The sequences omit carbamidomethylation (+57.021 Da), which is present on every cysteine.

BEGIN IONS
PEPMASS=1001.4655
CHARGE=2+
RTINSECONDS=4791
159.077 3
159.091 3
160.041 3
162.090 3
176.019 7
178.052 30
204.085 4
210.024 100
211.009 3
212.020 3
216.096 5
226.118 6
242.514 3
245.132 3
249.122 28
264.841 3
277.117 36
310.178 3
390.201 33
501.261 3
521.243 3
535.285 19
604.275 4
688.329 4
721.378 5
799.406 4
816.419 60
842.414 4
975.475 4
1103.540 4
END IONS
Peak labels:
mz,ion
159.077,int(SA)
216.096,int(TN)
226.118,int(PQ)
245.132,int(LM)
249.122,a2
277.117,b2
310.178,y2
390.201,b3
521.243,b4
535.285,y4
604.275,b5-H2O
799.406,y7-NH3
816.419,y7
1103.540,y10
Assignment: (+26.02)-SYLMTNYESAPPSPQYK - 35%; alternatively something else - 65%
Neutral mass: 2000.916 Da

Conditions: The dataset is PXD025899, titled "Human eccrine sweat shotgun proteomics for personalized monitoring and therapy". Organism: Homo sapiens. The sample: run type: pooled QC. The protein sample was treated with trypsin for digestion. Instrument: Q Exactive Plus; fragmentation: HCD.